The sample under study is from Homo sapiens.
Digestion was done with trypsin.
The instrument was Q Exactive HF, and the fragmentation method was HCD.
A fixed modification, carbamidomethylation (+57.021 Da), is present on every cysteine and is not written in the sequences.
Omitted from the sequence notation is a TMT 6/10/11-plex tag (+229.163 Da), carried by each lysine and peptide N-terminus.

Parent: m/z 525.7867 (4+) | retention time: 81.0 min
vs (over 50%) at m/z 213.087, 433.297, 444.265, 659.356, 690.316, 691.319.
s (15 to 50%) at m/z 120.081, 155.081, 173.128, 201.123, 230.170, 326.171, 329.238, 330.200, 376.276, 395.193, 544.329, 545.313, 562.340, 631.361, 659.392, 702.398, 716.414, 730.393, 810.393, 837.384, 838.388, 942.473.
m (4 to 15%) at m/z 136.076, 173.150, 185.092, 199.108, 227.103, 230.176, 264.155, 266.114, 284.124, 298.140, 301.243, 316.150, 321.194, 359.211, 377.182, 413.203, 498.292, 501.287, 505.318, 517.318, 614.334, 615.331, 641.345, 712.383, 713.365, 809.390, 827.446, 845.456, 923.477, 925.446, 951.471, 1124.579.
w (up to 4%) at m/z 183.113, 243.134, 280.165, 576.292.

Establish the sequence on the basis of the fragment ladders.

With a charge of 4+, the precursor at m/z 525.7867 amounts to 2099.118 Da as a neutral molecule.

y series, reading in from the C-terminus, initial value water plus a proton (19.018):
y1 376.276: +357.258 = K(+229.16)
y2 433.297: +57.021 = G
y3 562.340: +129.043 = E
y4 659.392: +97.052 = P
y5 716.414: +57.022 = G
y6 845.456: +129.042 = E
Spacing between the final y ion and MH+: 1254.67 = a gap that this step does not resolve

In the b series, reading runs from the N-terminus and begins at a proton (1.007):
b1 329.238: +328.231 = V with the terminal +229.16
b2 444.265: +115.027 = D
b3 545.313: +101.048 = T
b4 659.356: +114.043 = N
b5 730.393: +71.037 = A
b6 827.446: +97.053 = P
b7 942.473: +115.027 = D

Joining the ladders at b 942.473 and y 845.456: 313.20 = a gap that this step does not resolve

Sequence with mass gaps: VDTNAPD{313.20}EGPEGK.

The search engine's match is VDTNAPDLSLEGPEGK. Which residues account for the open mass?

The gap of 313.20 is LSL, calculated 313.200.
Calculated mass 2099.115 Da; observed 2099.118 Da.

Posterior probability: 0.99
Interpreted peaks:
mz,ion
155.081,internal GP
173.128,internal LS-CO
183.113,internal LS-H2O
185.092,internal PD-CO
199.108,internal PE-CO
201.123,internal LS
213.087,internal PD
227.103,internal PE
230.170,whole tag
243.134,internal LE
284.124,internal APD
298.140,internal DLS-H2O
301.243,a1
316.150,internal DLS
321.194,y4-H2O++
326.171,internal PDL
329.238,b1
330.200,y4++
376.276,y1
413.203,internal PDLS
433.297,y2
444.265,b2
517.318,a3
544.329,y3-H2O
545.313,b3
562.340,y3
631.361,a4
641.345,b4-H2O
659.356,b4
659.392,y4
702.398,a5
712.383,b5-H2O
713.365,b5-NH3
716.414,y5
730.393,b5
827.446,b6
845.456,y6
925.446,b7-NH3
942.473,b7
1124.579,b9-H2O